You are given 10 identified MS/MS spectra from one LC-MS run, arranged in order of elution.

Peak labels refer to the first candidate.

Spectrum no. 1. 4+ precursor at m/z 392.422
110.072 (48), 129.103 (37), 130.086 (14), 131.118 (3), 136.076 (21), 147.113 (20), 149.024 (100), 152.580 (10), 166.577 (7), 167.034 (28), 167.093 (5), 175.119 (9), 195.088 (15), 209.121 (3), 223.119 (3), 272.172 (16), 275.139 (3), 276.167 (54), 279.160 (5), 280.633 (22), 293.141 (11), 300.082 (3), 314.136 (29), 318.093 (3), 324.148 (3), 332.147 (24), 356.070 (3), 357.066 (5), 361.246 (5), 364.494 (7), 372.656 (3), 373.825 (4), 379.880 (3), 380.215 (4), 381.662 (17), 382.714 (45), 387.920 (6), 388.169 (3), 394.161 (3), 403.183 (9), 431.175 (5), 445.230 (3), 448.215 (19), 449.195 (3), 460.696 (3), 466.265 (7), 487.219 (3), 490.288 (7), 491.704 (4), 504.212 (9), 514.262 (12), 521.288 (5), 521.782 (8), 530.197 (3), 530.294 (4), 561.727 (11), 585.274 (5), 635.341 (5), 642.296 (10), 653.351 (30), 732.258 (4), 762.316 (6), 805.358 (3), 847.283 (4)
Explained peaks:
- y1 +R, 175.119
- y2 +T, 276.167
- y4 +GD, 448.215
- y5 +H, 585.274
- y5 2+, 293.141
- y6 +G, 642.296
- y7 +Y, 805.358
- y7 2+, 403.183
- y8 2+ +D, 460.696
- y9 2+ +S, 504.212
- y10 2+ +D, 561.727
- b2 +HG, 195.088
- b3 +H, 332.147
- b3 2+, 166.577
- b4 +L, 445.230
- b4 2+, 223.119
- b5 2+ +D, 280.633
- b6 2+ +S, 324.148
- b7 +D, 762.316
- b7 2+, 381.662
- b9 2+ +YG, 491.704
- b10 3+ +H, 373.825
- b12 3+ +GD, 431.175
- b3-H2O, 314.136
- b7-H2O 2+, 372.656
- a2, 167.093
- prec-H2O 4+, 387.920
- prec-NH3 4+, 388.169
- int(DSD-H2O), 300.082
- int(DSD), 318.093
- imm H, 110.072
- imm Y, 136.076
ID: HGHLDSDYGHGDTR
Conf.: secure
Not ruled out: nothing close
Matched intensity: 48%; Cleavages seen: 11 of 13; Protein match: Breast carcinoma-amplified sequence 3 homolog (rudhira, Q8SY41); Residues the ladder does not order: H1-G2, G11-D12

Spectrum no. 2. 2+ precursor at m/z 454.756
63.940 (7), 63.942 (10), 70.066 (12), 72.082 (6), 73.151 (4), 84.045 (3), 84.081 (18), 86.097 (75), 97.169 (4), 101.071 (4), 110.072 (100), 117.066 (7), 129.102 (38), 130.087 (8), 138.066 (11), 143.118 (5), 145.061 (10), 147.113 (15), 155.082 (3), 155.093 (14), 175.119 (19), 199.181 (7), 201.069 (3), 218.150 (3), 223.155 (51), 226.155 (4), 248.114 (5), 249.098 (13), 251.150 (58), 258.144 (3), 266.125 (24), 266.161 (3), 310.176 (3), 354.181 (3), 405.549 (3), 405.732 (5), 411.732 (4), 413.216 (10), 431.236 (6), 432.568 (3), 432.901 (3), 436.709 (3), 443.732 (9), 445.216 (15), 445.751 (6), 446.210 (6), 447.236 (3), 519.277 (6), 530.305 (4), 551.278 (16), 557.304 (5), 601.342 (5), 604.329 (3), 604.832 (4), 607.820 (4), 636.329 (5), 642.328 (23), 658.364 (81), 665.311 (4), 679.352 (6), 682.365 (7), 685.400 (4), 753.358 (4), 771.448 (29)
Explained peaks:
- y1 +R, 175.119
- y4 +GAQ, 431.236
- y5 +V, 530.305
- y6 +A, 601.342
- y7 +G, 658.364
- y8 +L, 771.448
- b2 +HL, 251.150
- a2, 223.155
- prec-H2O 2+, 445.751
- imm V, 72.082
- imm Q-NH3, 84.045
- imm L/I, 86.097
- imm Q, 101.071
- imm H, 110.072
ID: HLGAVGAQR
Conf.: secure
Not ruled out: nothing close
Matched intensity: 53%; Cleavages seen: 6 of 8; Protein match: Protein-cysteine N-palmitoyltransferase Rasp (rasp, Q9VZU2); Residues the ladder does not order: G6-Q8

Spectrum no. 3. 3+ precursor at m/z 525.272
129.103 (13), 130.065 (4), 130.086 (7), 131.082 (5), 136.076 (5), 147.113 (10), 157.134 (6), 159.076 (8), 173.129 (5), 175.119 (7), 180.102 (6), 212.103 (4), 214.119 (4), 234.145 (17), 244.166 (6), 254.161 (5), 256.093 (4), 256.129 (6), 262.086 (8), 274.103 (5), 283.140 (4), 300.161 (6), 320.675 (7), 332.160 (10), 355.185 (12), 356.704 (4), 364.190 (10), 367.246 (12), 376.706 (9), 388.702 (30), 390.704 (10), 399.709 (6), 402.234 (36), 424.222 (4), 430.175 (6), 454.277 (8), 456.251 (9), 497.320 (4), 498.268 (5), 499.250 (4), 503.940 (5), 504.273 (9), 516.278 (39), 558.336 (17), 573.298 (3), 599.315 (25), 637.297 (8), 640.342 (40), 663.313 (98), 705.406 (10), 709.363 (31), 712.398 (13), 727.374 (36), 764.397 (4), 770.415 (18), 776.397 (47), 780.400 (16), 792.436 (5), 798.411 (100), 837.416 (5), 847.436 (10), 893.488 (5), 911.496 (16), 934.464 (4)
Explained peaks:
- y1 +K, 147.113
- y2 +S, 234.145
- y4 +PA, 402.234
- y5 +N, 516.278
- y6 +M[Oxidation], 663.313
- y6 2+, 332.160
- y7 +I, 776.397
- y7 2+, 388.702
- y8 +A, 847.436
- y8 2+, 424.222
- y9 +S, 934.464
- b2 +RP, 254.161
- b3 +I, 367.246
- b4 +S, 454.277
- b6 +AD, 640.342
- b6 2+, 320.675
- b7 +S, 727.374
- b7 2+, 364.190
- b8 +A, 798.411
- b8 2+, 399.709
- b9 +I, 911.496
- b9 2+, 456.251
- y1-H2O, 129.103
- y1-NH3, 130.086
- y5-H2O, 498.268
- y5-NH3, 499.250
- y6-CH4SO, 599.315
- y6-CH4SO 2+, 300.161
- y7-CH4SO, 712.398
- y7-CH4SO 2+, 356.704
- b3-H2O 2+, 175.119
- b7-H2O 2+, 355.185
- b8-H2O, 780.400
- b8-H2O 2+, 390.704
- b9-H2O, 893.488
- a8, 770.415
- prec-CH4SO 3+, 503.940
- int(SA-CO), 131.082
- int(SA), 159.076
- int(NP), 212.103
- int(SAD-H2O), 256.093
- int(PAS), 256.129
- int(M[Oxidation]N), 262.086
- int(SAD), 274.103
- int(NPA), 283.140
- int(M[Oxidation]NPA), 430.175
ID: RPISADSAIM[Oxidation]NPASK
Conf.: secure
Not ruled out: nothing close
Matched intensity: 84%; Cleavages seen: 11 of 14; Protein match: Clathrin heavy chain (Chc, P29742); Residues the ladder does not order: R1-P2, A5-D6, P12-A13

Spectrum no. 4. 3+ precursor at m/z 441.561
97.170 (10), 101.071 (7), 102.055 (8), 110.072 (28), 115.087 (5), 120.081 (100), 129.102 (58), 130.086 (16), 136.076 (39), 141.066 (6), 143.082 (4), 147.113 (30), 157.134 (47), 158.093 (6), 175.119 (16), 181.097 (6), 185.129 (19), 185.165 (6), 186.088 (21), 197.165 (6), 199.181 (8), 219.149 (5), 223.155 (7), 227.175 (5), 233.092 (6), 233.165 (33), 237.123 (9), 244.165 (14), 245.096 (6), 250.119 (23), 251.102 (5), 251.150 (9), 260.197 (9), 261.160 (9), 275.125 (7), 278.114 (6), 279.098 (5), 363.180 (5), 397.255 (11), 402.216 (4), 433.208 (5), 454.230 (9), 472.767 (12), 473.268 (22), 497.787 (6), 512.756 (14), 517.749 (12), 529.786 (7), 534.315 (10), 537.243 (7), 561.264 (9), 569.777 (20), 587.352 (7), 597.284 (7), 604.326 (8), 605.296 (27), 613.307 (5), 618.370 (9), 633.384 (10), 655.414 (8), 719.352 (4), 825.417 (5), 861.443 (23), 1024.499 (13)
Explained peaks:
- y1 +K, 147.113
- y2 +L, 260.197
- y3 +H, 397.255
- y4 +H, 534.315
- y5 +V, 633.384
- y6 +C[Nethylmaleimide], 861.443
- y7 +Y, 1024.499
- y7 2+, 512.756
- y8 2+ +N, 569.777
- y9 2+ +A, 605.296
- b2 +LA, 185.129
- y1-H2O, 129.102
- y1-NH3, 130.086
- y8-NH3 2+, 561.264
- a2, 157.134
- imm H, 110.072
- imm Y, 136.076
ID: LANYC[Nethylmaleimide]VHHLK
Conf.: secure
Not ruled out: nothing close
Matched intensity: 43%; Cleavages seen: 9 of 9; Protein match: MMS19 nucleotide excision repair protein (Mms19, Q95U54); Residues the ladder does not order: none

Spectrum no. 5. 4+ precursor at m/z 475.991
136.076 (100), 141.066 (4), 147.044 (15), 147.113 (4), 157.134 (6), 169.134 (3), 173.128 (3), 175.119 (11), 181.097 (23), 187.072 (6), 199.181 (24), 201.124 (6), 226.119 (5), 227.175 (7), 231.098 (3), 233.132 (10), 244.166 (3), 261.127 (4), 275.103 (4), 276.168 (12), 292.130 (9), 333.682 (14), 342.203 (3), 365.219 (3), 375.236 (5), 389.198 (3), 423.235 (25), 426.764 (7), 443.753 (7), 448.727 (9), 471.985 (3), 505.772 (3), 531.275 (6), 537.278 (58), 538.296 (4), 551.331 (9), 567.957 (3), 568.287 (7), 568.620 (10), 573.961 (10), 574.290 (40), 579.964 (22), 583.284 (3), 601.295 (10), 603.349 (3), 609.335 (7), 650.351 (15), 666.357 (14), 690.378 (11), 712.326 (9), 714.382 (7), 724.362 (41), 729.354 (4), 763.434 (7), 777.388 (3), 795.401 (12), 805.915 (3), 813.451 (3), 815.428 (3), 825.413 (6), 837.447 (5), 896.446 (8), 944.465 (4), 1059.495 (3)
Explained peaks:
- y1 +R, 175.119
- y2 +T, 276.168
- y3 +F, 423.235
- y4 +K, 551.331
- y5 +D, 666.357
- y5 2+, 333.682
- y6 +E, 795.401
- y7 +T, 896.446
- y7 2+, 448.727
- y13 3+, 537.278
- y14 3+ +Q, 579.964
- b2 +YQ, 292.130
- y6-H2O, 777.388
- y6-H2O 2+, 389.198
- b2-NH3, 275.103
- int(SI-CO), 173.128
- int(SI), 201.124
- int(TE), 231.098
- imm Y, 136.076
ID: YQSIRDEITEDKFTR
Conf.: secure
Not ruled out: nothing close
Matched intensity: 47%; Cleavages seen: 9 of 14; Protein match: Calcium-transporting ATPase (PMCA, Q59DP9); Residues the ladder does not order: S3-I8
Probably co-isolated: LIDAYLSR [z=2] - b2 227.175, b3 342.203, y3 375.236, y4 538.296, y5 609.335, y6 724.362, y7 837.447

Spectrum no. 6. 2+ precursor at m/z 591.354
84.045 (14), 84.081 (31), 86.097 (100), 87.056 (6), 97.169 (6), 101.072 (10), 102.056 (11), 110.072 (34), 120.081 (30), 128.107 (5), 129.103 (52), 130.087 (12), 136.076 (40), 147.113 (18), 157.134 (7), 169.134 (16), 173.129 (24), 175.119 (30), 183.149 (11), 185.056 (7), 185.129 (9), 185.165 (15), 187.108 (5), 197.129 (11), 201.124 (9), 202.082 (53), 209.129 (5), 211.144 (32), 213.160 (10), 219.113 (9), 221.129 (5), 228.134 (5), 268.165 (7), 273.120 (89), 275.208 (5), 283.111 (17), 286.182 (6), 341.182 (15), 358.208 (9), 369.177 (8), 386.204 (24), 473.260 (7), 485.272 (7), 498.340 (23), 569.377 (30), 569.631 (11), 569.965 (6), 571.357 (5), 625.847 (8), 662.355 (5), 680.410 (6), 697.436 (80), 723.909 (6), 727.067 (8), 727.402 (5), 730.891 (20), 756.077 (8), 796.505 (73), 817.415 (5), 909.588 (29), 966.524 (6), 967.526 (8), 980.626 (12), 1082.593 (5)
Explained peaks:
- y1 +R, 175.119
- y4 +PIL, 498.340
- y5 +A, 569.377
- y6 +Q, 697.436
- y7 +V, 796.505
- y8 +L, 909.588
- y9 +A, 980.626
- b2 +SN, 202.082
- b3 +A, 273.120
- b4 +L, 386.204
- b5 +V, 485.272
- y6-NH3, 680.410
- b2-NH3, 185.056
- b4-NH3, 369.177
- a4, 358.208
- int(AL-CO), 157.134
- int(PI-CO), 183.149
- int(AL), 185.129
- int(LV-CO), 185.165
- int(PI), 211.144
- int(LV), 213.160
- int(VQ), 228.134
- imm Q-NH3, 84.045
- imm L/I, 86.097
- imm N, 87.056
- imm Q, 101.072
ID: SNALVQAPILR
Conf.: secure
Not ruled out: nothing close
Matched intensity: 59%; Cleavages seen: 7 of 10; Protein match: Huntingtin homolog (htt, Q9U999); Residues the ladder does not order: S1-N2, P8-L10

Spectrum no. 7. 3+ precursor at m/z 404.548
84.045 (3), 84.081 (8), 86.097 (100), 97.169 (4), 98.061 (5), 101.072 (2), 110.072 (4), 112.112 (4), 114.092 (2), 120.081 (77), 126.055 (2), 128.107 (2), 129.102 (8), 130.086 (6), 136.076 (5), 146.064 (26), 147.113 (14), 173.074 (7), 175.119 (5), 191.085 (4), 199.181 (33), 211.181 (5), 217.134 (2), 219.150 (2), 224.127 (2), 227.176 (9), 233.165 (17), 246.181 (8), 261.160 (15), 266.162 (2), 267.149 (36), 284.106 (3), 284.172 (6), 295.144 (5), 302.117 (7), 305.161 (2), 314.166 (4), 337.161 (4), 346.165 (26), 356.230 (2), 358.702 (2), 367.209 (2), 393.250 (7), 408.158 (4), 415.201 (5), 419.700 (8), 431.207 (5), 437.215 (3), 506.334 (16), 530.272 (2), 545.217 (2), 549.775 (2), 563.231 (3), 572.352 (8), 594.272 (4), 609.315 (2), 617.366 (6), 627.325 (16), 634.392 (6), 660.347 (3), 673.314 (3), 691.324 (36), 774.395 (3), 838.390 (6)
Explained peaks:
- y1 +K, 147.113
- y2 +H, 284.172
- y3 +M[Oxidation], 431.207
- y4 +Y, 594.272
- y5 +P, 691.324
- y5 2+, 346.165
- y6 +F, 838.390
- y6 2+, 419.700
- y8 2+ +LF, 549.775
- b2 +LL, 227.176
- y1-H2O, 129.102
- y1-NH3, 130.086
- y2-H2O, 266.162
- y3-CH4SO, 367.209
- y4-CH4SO, 530.272
- y5-CH4SO, 627.325
- y5-CH4SO 2+, 314.166
- y6-CH4SO, 774.395
- b3-H2O, 356.230
- a2, 199.181
- int(LF-CO), 233.165
- int(LF), 261.160
- int(FF-CO), 267.149
- int(FF), 295.144
- int(PYM[Oxidation]), 408.158
- int(PYM[Oxidation]H), 545.217
- imm K-NH3, 84.081
- imm L/I, 86.097
- imm H, 110.072
- imm F, 120.081
- imm Y, 136.076
ID: LLFFPYM[Oxidation]HK
Conf.: secure
Not ruled out: nothing close
Matched intensity: 74%; Cleavages seen: 8 of 8; Residues the ladder does not order: none

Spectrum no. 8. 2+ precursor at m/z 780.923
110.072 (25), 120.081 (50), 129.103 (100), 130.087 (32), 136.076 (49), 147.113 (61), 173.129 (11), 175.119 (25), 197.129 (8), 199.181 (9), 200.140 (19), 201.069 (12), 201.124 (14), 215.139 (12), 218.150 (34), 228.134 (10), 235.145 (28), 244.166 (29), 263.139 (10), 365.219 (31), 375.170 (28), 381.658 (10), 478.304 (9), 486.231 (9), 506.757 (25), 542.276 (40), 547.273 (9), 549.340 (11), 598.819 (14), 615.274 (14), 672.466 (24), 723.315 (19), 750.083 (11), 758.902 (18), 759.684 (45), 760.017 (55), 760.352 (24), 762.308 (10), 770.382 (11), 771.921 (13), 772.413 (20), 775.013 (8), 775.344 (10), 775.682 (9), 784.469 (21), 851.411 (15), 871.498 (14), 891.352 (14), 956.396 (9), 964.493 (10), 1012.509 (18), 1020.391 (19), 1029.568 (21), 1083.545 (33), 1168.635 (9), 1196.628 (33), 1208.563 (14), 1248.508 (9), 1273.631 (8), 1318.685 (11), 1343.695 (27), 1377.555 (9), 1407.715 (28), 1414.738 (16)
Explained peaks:
- y1 +K, 147.113
- y2 +A, 218.150
- y3 +F, 365.219
- y4 +L, 478.304
- y5 +A, 549.340
- b7, 770.382
- b9 +LE, 1012.509
- b9 2+, 506.757
- b10 +A, 1083.545
- b10 2+, 542.276
- b11 +L, 1196.628
- b11 2+, 598.819
- b12 +F, 1343.695
- b13 +A, 1414.738
- y1-H2O, 129.103
- y1-NH3, 130.087
- y2-H2O, 200.140
- y2-NH3, 201.124
- a11, 1168.635
- prec-H2O 2+, 771.921
- prec-NH3 2+, 772.413
- imm F, 120.081
ID: RTPSQAELEALFAK
Conf.: probable
Not ruled out: nothing close
Matched intensity: 46%; Cleavages seen: 6 of 13; Protein match: DREAM (Strica, Q7KHK9); Residues the ladder does not order: R1-E7, L8-E9

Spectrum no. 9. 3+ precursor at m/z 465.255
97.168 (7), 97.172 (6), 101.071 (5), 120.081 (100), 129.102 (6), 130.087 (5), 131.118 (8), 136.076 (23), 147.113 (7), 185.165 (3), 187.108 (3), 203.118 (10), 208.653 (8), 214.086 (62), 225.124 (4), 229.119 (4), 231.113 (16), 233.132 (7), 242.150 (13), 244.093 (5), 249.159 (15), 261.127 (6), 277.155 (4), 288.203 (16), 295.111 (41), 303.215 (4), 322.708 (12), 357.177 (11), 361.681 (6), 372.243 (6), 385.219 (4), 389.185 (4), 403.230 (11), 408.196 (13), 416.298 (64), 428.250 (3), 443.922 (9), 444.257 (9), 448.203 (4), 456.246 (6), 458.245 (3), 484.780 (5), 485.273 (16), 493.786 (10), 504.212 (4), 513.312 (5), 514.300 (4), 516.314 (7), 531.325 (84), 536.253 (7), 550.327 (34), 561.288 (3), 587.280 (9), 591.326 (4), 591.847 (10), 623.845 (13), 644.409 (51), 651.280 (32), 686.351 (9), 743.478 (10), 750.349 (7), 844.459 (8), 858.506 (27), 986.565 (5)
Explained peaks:
- y1 +K, 147.113
- y2 +R, 303.215
- y3 +L, 416.298
- y3 2+, 208.653
- y4 +D, 531.325
- y5 +I, 644.409
- y5 2+, 322.708
- y6 +V, 743.478
- y6 2+, 372.243
- y7 +D, 858.506
- y8 +Q, 986.565
- y8 2+, 493.786
- y9 2+ +L, 550.327
- y10 2+ +M[Oxidation], 623.845
- b2 +FM[Oxidation], 295.111
- b3 +L, 408.196
- b4 +Q, 536.253
- b5 +D, 651.280
- b6 +V, 750.349
- y1-H2O, 129.102
- y1-NH3, 130.087
- y4-H2O, 513.312
- y4-NH3, 514.300
- y8-H2O 2+, 484.780
- y8-NH3 2+, 485.273
- y10-CH4SO 2+, 591.847
- b2-CH4SO, 231.113
- b5-CH4SO, 587.280
- b6-CH4SO, 686.351
- prec-CH4SO 3+, 443.922
- int(ID), 229.119
- int(M[Oxidation]L-CO), 233.132
- int(LQ), 242.150
- int(QD), 244.093
- int(M[Oxidation]L), 261.127
- int(LQD), 357.177
- int(DLR), 385.219
- int(M[Oxidation]LQ), 389.185
- int(LQDV), 456.246
- int(M[Oxidation]LQD), 504.212
- imm Q, 101.071
- imm F, 120.081
- prec-CH4SO 3+ 13C, 444.257
ID: FM[Oxidation]LQDVIDLRK
Conf.: secure
Not ruled out: nothing close
Matched intensity: 77%; Cleavages seen: 10 of 10; Protein match: Eukaryotic translation initiation factor 4G1, isoform B (eIF4G1, A8DZ29); Residues the ladder does not order: none

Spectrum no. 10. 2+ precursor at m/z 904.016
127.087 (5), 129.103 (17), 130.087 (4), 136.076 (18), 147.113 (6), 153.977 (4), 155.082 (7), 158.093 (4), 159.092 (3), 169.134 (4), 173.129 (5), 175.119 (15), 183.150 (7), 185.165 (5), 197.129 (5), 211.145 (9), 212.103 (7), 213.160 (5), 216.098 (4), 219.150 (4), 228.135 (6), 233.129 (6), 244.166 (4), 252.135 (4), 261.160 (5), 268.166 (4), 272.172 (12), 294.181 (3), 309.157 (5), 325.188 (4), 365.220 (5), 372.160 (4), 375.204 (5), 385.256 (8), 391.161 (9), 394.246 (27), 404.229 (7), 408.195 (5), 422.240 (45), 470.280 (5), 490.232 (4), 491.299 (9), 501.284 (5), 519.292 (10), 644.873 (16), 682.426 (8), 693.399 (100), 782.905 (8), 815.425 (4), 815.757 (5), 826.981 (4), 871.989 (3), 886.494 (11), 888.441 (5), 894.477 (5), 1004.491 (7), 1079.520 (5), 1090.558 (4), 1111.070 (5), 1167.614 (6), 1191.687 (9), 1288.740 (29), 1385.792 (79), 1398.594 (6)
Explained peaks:
- y1 +R, 175.119
- y3 +PL, 385.256
- y6 +PSL, 682.426
- y11, 1191.687
- y12 +P, 1288.740
- y12 2+, 644.873
- y13 +P, 1385.792
- y13 2+, 693.399
- y16 2+ +GPL, 826.981
- b2 +GP, 155.082
- b3 +G, 212.103
- b4 +P, 309.157
- b5 +L, 422.240
- b6 +P, 519.292
- y1-NH3, 158.093
- b5-H2O, 404.229
- b6-H2O, 501.284
- a2, 127.087
- a5, 394.246
- a6, 491.299
- int(PL-CO), 183.150
- int(PL), 211.145
- int(LN), 228.135
- int(PGP), 252.135
- int(GPL), 268.166
- int(PLN), 325.188
- int(PGPL), 365.220
ID: GPGPLPPPLNANPSLPLR
Conf.: secure
Not ruled out: nothing close
Matched intensity: 66%; Cleavages seen: 9 of 17; Protein match: Helicase with zinc finger, isoform B (Helz, Q9VUH9); Residues the ladder does not order: G1-P2, P8-N12, P13-L15, P16-L17

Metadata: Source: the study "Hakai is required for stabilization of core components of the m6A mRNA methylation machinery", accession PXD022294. The sample analysed here came from Drosophila melanogaster. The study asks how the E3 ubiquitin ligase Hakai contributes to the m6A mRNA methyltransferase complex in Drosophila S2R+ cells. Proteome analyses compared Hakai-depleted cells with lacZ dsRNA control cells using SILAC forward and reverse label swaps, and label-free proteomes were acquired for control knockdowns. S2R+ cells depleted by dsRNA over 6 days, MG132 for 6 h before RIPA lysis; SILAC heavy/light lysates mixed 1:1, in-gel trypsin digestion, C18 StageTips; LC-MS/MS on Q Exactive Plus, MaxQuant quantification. Protease for the digest: trypsin. How were the spectra acquired? On Q Exactive Plus, using HCD.